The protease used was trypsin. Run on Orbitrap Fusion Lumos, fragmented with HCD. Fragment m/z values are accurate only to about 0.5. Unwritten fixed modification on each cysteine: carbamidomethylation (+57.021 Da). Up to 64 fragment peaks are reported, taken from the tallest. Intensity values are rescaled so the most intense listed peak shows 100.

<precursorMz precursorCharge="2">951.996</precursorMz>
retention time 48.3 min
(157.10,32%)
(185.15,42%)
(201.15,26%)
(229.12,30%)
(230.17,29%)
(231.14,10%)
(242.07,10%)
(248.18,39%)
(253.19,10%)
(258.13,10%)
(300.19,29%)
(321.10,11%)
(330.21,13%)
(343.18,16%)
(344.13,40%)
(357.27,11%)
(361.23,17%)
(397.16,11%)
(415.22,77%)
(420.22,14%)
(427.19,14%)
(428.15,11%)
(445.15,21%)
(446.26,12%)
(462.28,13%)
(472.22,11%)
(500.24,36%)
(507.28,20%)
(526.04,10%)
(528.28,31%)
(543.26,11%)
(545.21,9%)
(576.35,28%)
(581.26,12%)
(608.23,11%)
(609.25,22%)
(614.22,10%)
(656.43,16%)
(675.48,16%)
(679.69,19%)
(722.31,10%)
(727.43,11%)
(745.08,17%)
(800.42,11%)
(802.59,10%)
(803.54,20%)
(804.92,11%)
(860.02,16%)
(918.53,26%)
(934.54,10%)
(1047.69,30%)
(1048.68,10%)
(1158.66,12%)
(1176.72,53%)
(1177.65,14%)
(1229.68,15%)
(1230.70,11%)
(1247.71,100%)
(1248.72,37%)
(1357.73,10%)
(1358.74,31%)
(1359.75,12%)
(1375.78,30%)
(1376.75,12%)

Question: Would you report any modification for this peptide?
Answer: No, nothing to report.

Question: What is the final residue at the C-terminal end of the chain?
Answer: Lysine (K).

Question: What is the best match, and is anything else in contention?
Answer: ALDDLQAEEDKVNTLTK [0.90]

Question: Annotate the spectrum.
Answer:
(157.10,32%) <a2>
(185.15,42%) <b2>
(201.15,26%) <unknown>
(229.12,30%) <unknown>
(230.17,29%) <unknown>
(231.14,10%) <unknown>
(242.07,10%) <unknown>
(248.18,39%) <y2>
(253.19,10%) <unknown>
(258.13,10%) <unknown>
(300.19,29%) <b3>
(321.10,11%) <unknown>
(330.21,13%) <unknown>
(343.18,16%) <unknown>
(344.13,40%) <unknown>
(357.27,11%) <unknown>
(361.23,17%) <y3>
(397.16,11%) <b4-H2O>
(415.22,77%) <b4>
(420.22,14%) <unknown>
(427.19,14%) <unknown>
(428.15,11%) <unknown>
(445.15,21%) <unknown>
(446.26,12%) <unknown>
(462.28,13%) <y4>
(472.22,11%) <unknown>
(500.24,36%) <a5>
(507.28,20%) <unknown>
(526.04,10%) <unknown>
(528.28,31%) <b5>
(543.26,11%) <unknown>
(545.21,9%) <unknown>
(576.35,28%) <y5>
(581.26,12%) <unknown>
(608.23,11%) <unknown>
(609.25,22%) <unknown>
(614.22,10%) <unknown>
(656.43,16%) <b6>
(675.48,16%) <y6>
(679.69,19%) <unknown>
(722.31,10%) <unknown>
(727.43,11%) <b7>
(745.08,17%) <y13++>
(800.42,11%) <unknown>
(802.59,10%) <y14++>
(803.54,20%) <y7>
(804.92,11%) <unknown>
(860.02,16%) <y15++>
(918.53,26%) <y8>
(934.54,10%) <unknown>
(1047.69,30%) <y9>
(1048.68,10%) <y9 M+1>
(1158.66,12%) <y10-H2O>
(1176.72,53%) <y10>
(1177.65,14%) <y10 M+1>
(1229.68,15%) <y11-H2O>
(1230.70,11%) <unknown>
(1247.71,100%) <y11>
(1248.72,37%) <y11 M+1>
(1357.73,10%) <y12-H2O>
(1358.74,31%) <y12-NH3>
(1359.75,12%) <y12-NH3 M+1>
(1375.78,30%) <y12>
(1376.75,12%) <y12 M+1>

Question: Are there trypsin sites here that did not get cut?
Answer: The peptide has 1, after K11.

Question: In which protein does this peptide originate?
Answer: Myosin-7 (MYH7, P12883), residues 1006 to 1022.

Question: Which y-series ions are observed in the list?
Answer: y2, y3, y4, y5, y6, y7, y8, y9, y10, y11, y12, y13, y14 and y15.